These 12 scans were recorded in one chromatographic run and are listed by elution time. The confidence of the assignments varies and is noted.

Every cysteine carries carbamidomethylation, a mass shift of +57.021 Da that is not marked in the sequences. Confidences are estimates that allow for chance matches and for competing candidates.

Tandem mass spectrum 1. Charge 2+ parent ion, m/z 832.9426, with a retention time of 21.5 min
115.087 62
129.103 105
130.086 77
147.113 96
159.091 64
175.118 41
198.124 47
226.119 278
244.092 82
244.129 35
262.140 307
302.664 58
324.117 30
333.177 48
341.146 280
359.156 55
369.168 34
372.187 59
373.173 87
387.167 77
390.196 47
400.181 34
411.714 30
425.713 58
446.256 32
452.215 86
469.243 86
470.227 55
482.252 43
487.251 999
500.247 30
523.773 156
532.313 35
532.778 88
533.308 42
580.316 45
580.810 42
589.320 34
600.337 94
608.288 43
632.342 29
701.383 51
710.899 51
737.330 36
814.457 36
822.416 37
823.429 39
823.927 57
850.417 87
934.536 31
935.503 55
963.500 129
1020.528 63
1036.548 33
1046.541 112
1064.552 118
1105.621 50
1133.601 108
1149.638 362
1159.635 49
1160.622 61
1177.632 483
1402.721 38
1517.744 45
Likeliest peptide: NEAHREIITLPQDK selected as M+1
Estimated confidence: high, 99%
Bonds covered: 10 of 13
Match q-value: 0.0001
Measured neutral mass: 1663.871 Da (M+1 peak)
Annotated peaks: 129.103 (y1-18); 130.086 (y1-17); 147.113 (y1); 198.124 (int. PQ-28); 226.119 (int. PQ); 244.092 (b2); 244.129 (y2-18); 262.140 (y2); 341.146 (int. PQD); 372.187 (y3-18); 373.173 (y3-17); 390.196 (y3); 425.713 (b7^2); 469.243 (y4-18); 470.227 (y4-17); 482.252 (b8^2); 487.251 (y4); 523.773 (b9-18^2); 532.778 (b9^2); 580.316 (b10-18^2); 580.810 (b10-17^2); 589.320 (b10^2); 600.337 (y5); 608.288 (b5); 701.383 (y6); 710.899 (y12^2); 737.330 (b6); 814.457 (y7); 822.416 (a7); 823.429 (precursor-18^2); 823.927 (precursor-17^2); 850.417 (b7); 935.503 (a8); 963.500 (b8); 1036.548 (a9); 1046.541 (b9-18); 1064.552 (b9); 1149.638 (a10); 1177.632 (b10)

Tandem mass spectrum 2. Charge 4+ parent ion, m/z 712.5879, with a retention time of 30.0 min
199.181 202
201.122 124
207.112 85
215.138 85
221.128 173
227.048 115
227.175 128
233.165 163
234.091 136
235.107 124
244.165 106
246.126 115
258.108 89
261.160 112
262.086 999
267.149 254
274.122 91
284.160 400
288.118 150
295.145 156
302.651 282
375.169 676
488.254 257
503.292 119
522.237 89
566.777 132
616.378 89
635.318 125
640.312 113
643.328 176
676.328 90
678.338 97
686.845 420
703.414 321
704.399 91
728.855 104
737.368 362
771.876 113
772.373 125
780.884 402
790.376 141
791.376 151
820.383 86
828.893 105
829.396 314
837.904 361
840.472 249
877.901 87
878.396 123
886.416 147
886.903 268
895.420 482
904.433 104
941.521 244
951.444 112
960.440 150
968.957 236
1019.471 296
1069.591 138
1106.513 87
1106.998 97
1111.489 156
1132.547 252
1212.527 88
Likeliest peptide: TCIIFSSTFDNSTSSEQTHSLRAEK selected as M+1
Estimated confidence: high, 99%
Bonds covered: 17 of 24
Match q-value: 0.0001
Measured neutral mass: 2846.322 Da (M+1 peak)
Annotated peaks: 199.181 (int. II-28); 201.122 (int. SL); 207.112 (int. FS-28); 227.175 (int. II); 233.165 (int. IF-28); 234.091 (a2); 235.107 (int. FS); 246.126 (int. CI-28); 258.108 (int. EQ); 261.160 (int. IF); 262.086 (b2); 274.122 (int. CI); 375.169 (b3); 488.254 (b4); 503.292 (y4); 616.378 (y5); 635.318 (b5); 643.328 (y11^2); 678.338 (y12-17^2); 686.845 (y12^2); 703.414 (y6); 728.855 (y13-17^2); 737.368 (y13^2); 771.876 (y14-18^2); 772.373 (y14-17^2); 780.884 (y14^2); 791.376 (b7-18); 828.893 (y15-18^2); 829.396 (y15-17^2); 837.904 (y15^2); 840.472 (y7); 886.416 (y16-18^2); 886.903 (y16-17^2); 895.420 (y16^2); 941.521 (y8); 960.440 (y17-17^2); 968.957 (y17^2); 1019.471 (y18^2); 1106.513 (y20^2)

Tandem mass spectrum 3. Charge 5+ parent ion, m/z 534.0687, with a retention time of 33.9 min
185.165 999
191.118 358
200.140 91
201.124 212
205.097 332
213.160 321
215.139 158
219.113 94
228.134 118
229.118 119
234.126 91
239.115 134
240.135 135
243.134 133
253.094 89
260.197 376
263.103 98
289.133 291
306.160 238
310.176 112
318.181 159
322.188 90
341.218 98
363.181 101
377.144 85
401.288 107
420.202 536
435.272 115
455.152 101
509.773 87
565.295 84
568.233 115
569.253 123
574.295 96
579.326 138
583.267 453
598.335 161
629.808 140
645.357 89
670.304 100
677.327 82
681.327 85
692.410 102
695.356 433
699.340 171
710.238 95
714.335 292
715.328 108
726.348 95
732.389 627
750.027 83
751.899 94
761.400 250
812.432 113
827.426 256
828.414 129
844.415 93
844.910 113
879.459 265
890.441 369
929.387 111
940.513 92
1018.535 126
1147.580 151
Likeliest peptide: GFLVAFDNIDKDHDHIISHDDLK selected as M+2
Estimated confidence: fairly high, 90%
Bonds covered: 8 of 22
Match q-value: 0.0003
Measured neutral mass: 2665.307 Da (M+2 peak)
Annotated peaks: 205.097 (b2); 260.197 (y2); 318.181 (b3); 677.327 (y17^3); 726.348 (y18^3); 750.027 (y19^3); 827.426 (y7); 940.513 (y8)

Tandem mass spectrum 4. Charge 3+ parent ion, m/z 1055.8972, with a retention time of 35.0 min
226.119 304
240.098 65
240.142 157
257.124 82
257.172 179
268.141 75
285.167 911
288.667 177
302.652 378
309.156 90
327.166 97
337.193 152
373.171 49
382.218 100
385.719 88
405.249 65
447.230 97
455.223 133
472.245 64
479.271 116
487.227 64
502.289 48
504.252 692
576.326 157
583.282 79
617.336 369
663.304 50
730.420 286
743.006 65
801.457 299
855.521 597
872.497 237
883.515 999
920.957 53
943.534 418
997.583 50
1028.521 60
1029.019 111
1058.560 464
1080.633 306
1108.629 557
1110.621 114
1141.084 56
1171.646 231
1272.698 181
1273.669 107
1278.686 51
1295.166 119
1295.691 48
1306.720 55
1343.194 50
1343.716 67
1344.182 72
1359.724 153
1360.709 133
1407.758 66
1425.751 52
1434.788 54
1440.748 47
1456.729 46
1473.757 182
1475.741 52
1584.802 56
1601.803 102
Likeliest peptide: RQPPPPPLPQPTQQQNSTIDAAALIGGGSAR selected as M+2
Estimated confidence: high, 99%
Bonds covered: 22 of 30
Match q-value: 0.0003
Measured neutral mass: 3164.670 Da (M+2 peak)
Annotated peaks: 226.119 (int. QP); 240.142 (b4^2); 257.124 (int. QQ); 257.172 (a2); 268.141 (b2-17); 285.167 (b2); 288.667 (b5^2); 309.156 (int. QPT-18); 327.166 (int. QPT); 337.193 (b6^2); 382.218 (b3); 385.719 (b7^2); 405.249 (int. PPPL); 447.230 (y5); 455.223 (int. QPTQ); 479.271 (b4); 487.227 (y6-17); 504.252 (y6); 576.326 (b5); 583.282 (int. PTQQQ); 617.336 (y7); 730.420 (y8); 801.457 (y9); 855.521 (a8); 872.497 (y10); 883.515 (b8); 920.957 (y19-17^2); 943.534 (y11); 1028.521 (y21^2); 1029.019 (y21^2 iso1); 1058.560 (y12); 1080.633 (a10); 1108.629 (b10); 1141.084 (y23^2); 1171.646 (y13); 1272.698 (y14); 1306.720 (b12); 1343.194 (y27^2); 1359.724 (y15); 1434.788 (b13); 1456.729 (y16-17); 1473.757 (y16); 1584.802 (y17-17)

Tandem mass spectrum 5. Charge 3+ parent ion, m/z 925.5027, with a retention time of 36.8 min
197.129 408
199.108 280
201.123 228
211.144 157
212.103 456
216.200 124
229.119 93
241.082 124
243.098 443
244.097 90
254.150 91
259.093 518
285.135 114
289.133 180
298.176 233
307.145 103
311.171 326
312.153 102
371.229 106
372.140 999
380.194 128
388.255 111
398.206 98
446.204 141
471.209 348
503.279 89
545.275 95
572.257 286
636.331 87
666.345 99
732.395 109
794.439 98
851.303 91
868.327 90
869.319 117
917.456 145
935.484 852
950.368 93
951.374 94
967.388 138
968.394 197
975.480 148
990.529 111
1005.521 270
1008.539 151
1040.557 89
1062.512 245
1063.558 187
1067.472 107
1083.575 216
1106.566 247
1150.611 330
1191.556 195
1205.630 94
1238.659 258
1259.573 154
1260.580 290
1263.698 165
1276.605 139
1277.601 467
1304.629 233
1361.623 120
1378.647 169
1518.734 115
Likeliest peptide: VPTPNVSVVDLTCKLSKPATYDQIK selected as M+1
Estimated confidence: high, 99%
Bonds covered: 11 of 24
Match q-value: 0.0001
Measured neutral mass: 2773.486 Da (M+1 peak)
Annotated peaks: 197.129 (b2); 298.176 (b3); 311.171 (int. PNV); 371.229 (y3-17); 388.255 (y3); 398.206 (int. PNVS); 503.279 (y4); 666.345 (y5); 794.439 (b8); 935.484 (y8); 990.529 (y17^2); 1008.539 (b10); 1083.575 (y19^2); 1150.611 (y10); 1205.630 (b12-17); 1238.659 (y22^2); 1263.698 (y11)

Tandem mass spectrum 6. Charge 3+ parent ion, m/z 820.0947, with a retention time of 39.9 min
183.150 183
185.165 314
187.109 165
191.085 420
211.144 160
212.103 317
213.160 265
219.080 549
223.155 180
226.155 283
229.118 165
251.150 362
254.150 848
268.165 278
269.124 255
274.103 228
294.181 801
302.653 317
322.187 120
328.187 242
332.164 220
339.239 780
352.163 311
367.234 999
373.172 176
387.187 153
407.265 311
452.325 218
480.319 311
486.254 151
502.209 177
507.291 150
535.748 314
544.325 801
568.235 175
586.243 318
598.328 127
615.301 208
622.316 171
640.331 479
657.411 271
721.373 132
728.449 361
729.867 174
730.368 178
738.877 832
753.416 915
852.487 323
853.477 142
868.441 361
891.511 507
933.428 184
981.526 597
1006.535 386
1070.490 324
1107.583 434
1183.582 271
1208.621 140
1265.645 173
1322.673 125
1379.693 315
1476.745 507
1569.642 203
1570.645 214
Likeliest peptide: LPGVISADVEPGGGTTDYAIHIFK selected as M+1
Estimated confidence: high, 99%
Bonds covered: 19 of 23
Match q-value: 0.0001
Measured neutral mass: 2457.262 Da (M+1 peak)
Annotated peaks: 183.150 (a2); 185.165 (int. VI-28); 211.144 (b2); 212.103 (int. PGG); 213.160 (int. VI); 223.155 (int. IH-28); 229.118 (int. VE); 251.150 (int. IH); 254.150 (int. PGV); 268.165 (b3); 269.124 (int. PGGG); 274.103 (int. SAD); 294.181 (y2); 322.187 (int. AIH); 339.239 (a4); 367.234 (b4); 373.172 (int. SADV); 387.187 (int. ISAD); 407.265 (y3); 452.325 (a5); 480.319 (b5); 544.325 (y4); 657.411 (y5); 728.449 (y6); 729.867 (y14-18^2); 730.368 (y14-17^2); 738.877 (y14^2); 753.416 (b8); 852.487 (b9); 891.511 (y7); 981.526 (b10); 1006.535 (y8); 1107.583 (y9); 1208.621 (y10); 1265.645 (y11); 1322.673 (y12); 1379.693 (y13); 1476.745 (y14)

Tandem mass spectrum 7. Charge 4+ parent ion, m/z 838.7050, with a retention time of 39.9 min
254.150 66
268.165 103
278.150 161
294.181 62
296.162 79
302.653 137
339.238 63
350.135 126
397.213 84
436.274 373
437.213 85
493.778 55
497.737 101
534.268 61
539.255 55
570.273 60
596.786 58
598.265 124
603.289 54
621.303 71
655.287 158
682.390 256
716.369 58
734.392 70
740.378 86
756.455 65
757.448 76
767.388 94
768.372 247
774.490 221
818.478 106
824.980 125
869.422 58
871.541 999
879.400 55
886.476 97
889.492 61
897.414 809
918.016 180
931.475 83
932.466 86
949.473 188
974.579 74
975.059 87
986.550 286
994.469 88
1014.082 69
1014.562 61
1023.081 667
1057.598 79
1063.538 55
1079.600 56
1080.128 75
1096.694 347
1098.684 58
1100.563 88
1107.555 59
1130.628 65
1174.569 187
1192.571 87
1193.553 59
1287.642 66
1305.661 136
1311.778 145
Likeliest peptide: SLMEHGIEPPTLPLGEHSISQPKPPILYLR selected as M+2
Estimated confidence: high, 99%
Bonds covered: 15 of 29
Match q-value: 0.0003
Measured neutral mass: 3350.791 Da (M+2 peak)
Annotated peaks: 268.165 (int. PLG); 278.150 (int. PPT-18); 296.162 (int. PPT); 436.274 (y7^2); 437.213 (int. EHGI); 497.737 (b9^2); 534.268 (int. PLGEH); 570.273 (a5); 596.786 (b11^2); 598.265 (b5); 621.303 (int. PLGEHS); 655.287 (b6); 682.390 (y18^3); 740.378 (a7); 756.455 (y13^2); 768.372 (b7); 774.490 (y6); 818.478 (y22^3); 824.980 (y14^2); 869.422 (a8); 871.541 (y7); 879.400 (b8-18); 897.414 (b8); 918.016 (y16^2); 994.469 (b9); 1014.082 (y18-18^2); 1014.562 (y18-17^2); 1023.081 (y18^2); 1063.538 (b20^2); 1096.694 (y9); 1174.569 (b11-18); 1192.571 (b11); 1287.642 (b12-18); 1305.661 (b12); 1311.778 (y11)

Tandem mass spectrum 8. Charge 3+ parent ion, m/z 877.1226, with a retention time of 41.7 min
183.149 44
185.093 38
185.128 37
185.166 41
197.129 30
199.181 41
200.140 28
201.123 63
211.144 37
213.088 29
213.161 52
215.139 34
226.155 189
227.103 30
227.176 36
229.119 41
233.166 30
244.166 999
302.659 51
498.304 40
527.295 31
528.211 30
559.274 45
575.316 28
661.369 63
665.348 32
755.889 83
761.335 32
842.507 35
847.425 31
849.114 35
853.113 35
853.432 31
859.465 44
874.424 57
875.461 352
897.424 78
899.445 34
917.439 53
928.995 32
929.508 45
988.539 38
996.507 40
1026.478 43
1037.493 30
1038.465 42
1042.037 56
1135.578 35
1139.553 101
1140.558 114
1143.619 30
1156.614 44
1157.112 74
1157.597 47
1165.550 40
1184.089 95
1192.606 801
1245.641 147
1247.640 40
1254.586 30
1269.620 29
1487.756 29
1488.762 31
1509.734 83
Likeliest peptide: REVIYVDIAADLEGGVRPEWDPK selected as M+2
Estimated confidence: fairly high, 90%
Bonds covered: 10 of 22
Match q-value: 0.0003
Measured neutral mass: 2628.346 Da (M+2 peak)
Annotated peaks: 185.093 (int. DP-28); 185.128 (int. IA); 185.166 (int. VI-28); 201.123 (int. EV-28); 213.088 (int. DP); 213.161 (int. VI); 226.155 (y2-18); 227.103 (int. PE); 229.119 (int. EV); 244.166 (y2); 498.304 (b4); 528.211 (int. PEWD); 661.369 (b5); 875.461 (b7); 928.995 (b17^2); 988.539 (b8); 1042.037 (b19^2); 1140.558 (y10); 1184.089 (b21-17^2); 1192.606 (b21^2); 1245.641 (b11); 1269.620 (y11); 1487.756 (b13); 1488.762 (b13 iso1)

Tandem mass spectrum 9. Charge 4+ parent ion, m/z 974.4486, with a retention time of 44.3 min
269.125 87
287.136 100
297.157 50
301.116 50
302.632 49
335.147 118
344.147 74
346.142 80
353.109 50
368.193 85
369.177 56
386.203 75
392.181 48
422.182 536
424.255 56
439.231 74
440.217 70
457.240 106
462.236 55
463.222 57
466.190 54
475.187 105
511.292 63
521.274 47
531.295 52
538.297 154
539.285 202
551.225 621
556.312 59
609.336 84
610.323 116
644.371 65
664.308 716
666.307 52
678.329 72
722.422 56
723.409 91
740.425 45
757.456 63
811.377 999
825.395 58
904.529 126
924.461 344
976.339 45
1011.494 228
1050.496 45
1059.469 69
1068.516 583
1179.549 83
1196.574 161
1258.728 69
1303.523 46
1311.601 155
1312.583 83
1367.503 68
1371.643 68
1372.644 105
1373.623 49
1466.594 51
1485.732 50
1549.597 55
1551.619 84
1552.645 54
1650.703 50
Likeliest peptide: GIANTVALYDIDEDRCNGEVM[Oxidation]DLDQGSLFLESCR selected as M+3
Estimated confidence: medium, 75%
Not ruled out: GIANTVALYDIDEDRCN[Deamidated]GEVM[Oxidation]DLDQGSLFLESCR selected as M+2 (very low, 10%)
A deamidated peptide is hard to tell from a heavier isotope of the unmodified one.
Measured neutral mass: 3893.765 Da (M+3 peak)
Annotated peaks (best match): 269.125 (int. ANT-18); 287.136 (int. ANT); 301.116 (int. NGE); 335.147 (y2); 344.147 (int. DID); 386.203 (int. ANTV); 392.181 (int. LYD); 422.182 (y3); 439.231 (b5-18); 440.217 (b5-17); 457.240 (b5); 463.222 (int. ALYD); 538.297 (b6-18); 539.285 (b6-17); 551.225 (y4); 556.312 (b6); 609.336 (b7-18); 610.323 (b7-17); 664.308 (y5); 722.422 (b8-18); 723.409 (b8-17); 740.425 (b8); 811.377 (y6); 924.461 (y7); 1011.494 (y8); 1050.496 (y9-18); 1068.516 (y9); 1179.549 (y10-17); 1196.574 (y10); 1311.601 (y11)

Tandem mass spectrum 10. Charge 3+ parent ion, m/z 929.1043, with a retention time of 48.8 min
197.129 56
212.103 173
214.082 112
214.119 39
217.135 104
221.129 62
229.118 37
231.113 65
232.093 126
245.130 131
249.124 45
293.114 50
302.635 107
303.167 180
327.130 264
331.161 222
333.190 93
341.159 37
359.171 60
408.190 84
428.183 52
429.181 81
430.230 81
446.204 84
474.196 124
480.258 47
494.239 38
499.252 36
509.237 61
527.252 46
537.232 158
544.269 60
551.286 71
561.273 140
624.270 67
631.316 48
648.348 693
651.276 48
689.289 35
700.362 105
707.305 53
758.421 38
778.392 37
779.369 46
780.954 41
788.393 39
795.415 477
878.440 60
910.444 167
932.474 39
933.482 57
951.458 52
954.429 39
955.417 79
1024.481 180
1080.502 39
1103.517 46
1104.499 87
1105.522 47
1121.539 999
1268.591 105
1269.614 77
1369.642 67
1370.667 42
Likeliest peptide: SSGVVNPFYESTFTFPNDFPAFSAR selected as M+1
Estimated confidence: high, 99%
Bonds covered: 15 of 24
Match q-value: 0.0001
Measured neutral mass: 2784.291 Da (M+1 peak)
Annotated peaks: 212.103 (int. NP); 214.082 (b3-18); 214.119 (int. VN); 217.135 (int. PF-28); 221.129 (int. TF-28); 231.113 (int. TF-18); 232.093 (b3); 245.130 (int. PF); 249.124 (int. TF); 293.114 (int. YE); 303.167 (a4); 327.130 (int. PND); 331.161 (b4); 333.190 (y3); 359.171 (int. NPF); 408.190 (int. PFY); 430.230 (b5); 474.196 (int. FPND); 480.258 (y4); 527.252 (b6-17); 537.232 (int. PFYE); 544.269 (b6); 561.273 (y10^2); 624.270 (int. PFYES); 631.316 (y6-17); 648.348 (y6); 778.392 (y7-17); 788.393 (b8); 795.415 (y7); 910.444 (y8); 951.458 (b9); 1024.481 (y9); 1080.502 (b10); 1121.539 (y10); 1268.591 (b12)

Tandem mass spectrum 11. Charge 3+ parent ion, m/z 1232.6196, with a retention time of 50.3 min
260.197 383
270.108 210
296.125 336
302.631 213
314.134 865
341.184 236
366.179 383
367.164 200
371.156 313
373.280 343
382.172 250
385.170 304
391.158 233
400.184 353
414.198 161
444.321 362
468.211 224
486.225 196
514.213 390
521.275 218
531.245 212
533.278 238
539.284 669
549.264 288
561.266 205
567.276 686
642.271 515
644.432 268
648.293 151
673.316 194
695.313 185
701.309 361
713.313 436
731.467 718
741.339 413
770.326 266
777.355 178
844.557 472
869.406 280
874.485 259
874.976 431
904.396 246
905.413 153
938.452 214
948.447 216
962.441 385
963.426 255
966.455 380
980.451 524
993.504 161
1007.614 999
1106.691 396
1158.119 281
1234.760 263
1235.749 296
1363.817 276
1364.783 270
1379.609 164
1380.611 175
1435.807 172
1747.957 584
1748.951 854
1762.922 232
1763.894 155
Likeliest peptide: FGADGLSFGQPSSQPTDGPVPDTAEQVYISSLALLK selected as M+3
Estimated confidence: low, 60%
Not ruled out: FGADGLSFGQPSSQPTDGPVPDTAEQ[Deamidated]VYISSLALLK selected as M+2 (very low, 25%)
A deamidated peptide is hard to tell from a heavier isotope of the unmodified one.
Measured neutral mass: 3694.837 Da (M+3 peak)
Annotated peaks (best match): 260.197 (y2); 270.108 (int. DGP); 296.125 (int. PTD-18); 314.134 (int. PTD); 371.156 (int. PTDG); 373.280 (y3); 385.170 (int. PDTA); 391.158 (b4); 400.184 (int. QPSS); 414.198 (int. SQPT); 444.321 (y4); 468.211 (int. PTDGP); 514.213 (int. PDTAE); 561.266 (b6); 567.276 (int. PTDGPV); 642.271 (int. PDTAEQ); 644.432 (y6); 648.293 (b7); 731.467 (y7); 777.355 (b8-18); 844.557 (y8); 874.485 (y16^2); 962.441 (b10-18); 963.426 (b10-17); 980.451 (b10); 1007.614 (y9); 1106.691 (y10); 1234.760 (y11); 1379.609 (b14); 1380.611 (b14 iso1); 1747.957 (y16); 1748.951 (y16 iso1)

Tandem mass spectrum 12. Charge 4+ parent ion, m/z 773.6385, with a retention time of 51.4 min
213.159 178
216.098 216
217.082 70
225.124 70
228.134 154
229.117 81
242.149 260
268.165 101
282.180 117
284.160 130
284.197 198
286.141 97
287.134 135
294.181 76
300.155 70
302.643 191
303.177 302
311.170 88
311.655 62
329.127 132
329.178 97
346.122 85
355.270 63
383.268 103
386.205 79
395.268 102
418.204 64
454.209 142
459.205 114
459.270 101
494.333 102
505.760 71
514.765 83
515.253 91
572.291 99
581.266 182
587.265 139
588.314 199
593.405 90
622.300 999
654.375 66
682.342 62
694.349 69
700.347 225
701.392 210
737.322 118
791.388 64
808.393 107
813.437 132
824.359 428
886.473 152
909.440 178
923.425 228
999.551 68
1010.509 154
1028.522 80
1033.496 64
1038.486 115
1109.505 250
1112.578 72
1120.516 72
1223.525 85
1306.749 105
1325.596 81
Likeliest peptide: IQSEEIINTIVSQALDLNGEVSDPACFK selected as M+1
Estimated confidence: fairly high, 95%
Bonds covered: 13 of 27
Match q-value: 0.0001
Measured neutral mass: 3090.525 Da (M+1 peak)
Annotated peaks: 213.159 (int. IV); 216.098 (int. QS); 217.082 (int. SE); 225.124 (b2-17); 228.134 (int. IN); 229.117 (int. LD); 242.149 (b2); 286.141 (int. GEV); 287.134 (int. SQA); 294.181 (y2); 300.155 (int. ALD); 311.170 (b3-18); 311.655 (y5^2); 329.127 (int. PAC); 329.178 (b3); 346.122 (int. SEE); 386.205 (int. VSQA); 454.209 (y3); 459.205 (int. SEEI); 587.265 (b5); 622.300 (y5); 682.342 (b6-18); 700.347 (b6); 737.322 (y6); 813.437 (b7); 824.359 (y7); 923.425 (y8); 1010.509 (b9-18); 1028.522 (b9); 1223.525 (y11)

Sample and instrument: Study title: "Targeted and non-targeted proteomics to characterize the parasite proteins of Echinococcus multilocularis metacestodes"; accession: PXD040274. In terms of species, the sample is from Echinococcus multilocularis. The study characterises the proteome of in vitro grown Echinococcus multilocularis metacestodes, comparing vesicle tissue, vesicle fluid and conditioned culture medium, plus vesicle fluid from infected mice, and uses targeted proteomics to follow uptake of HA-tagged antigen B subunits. Sample conditions: material: metacestode vesicle tissue; method: nanoLC C18, Q Exactive, data-dependent label-free. Proteolysis was carried out with trypsin. Fragmentation was done with HCD.